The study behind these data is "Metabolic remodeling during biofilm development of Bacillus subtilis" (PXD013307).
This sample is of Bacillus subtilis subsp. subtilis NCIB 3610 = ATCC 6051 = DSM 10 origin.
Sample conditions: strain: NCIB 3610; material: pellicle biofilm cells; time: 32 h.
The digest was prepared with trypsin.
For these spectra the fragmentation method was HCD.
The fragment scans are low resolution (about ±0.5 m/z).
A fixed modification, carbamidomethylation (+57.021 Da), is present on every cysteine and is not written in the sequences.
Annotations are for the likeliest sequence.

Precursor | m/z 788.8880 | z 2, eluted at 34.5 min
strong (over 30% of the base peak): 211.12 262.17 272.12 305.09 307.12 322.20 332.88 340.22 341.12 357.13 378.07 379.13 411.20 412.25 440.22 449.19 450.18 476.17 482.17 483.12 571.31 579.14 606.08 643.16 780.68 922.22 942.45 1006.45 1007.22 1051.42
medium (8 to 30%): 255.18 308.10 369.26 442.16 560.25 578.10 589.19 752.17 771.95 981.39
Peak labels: 262.17 [y2 +DK], 476.17 [y4 +TL], 589.19 [y5 +I], 442.16 [y8++ +GHV], 752.17 [b6], 322.20 [a2], 780.68 [precursor-NH3++]
Potential peptides:
* WYEESGHVITLDK - likely
Precursor neutral mass: 1575.761 Da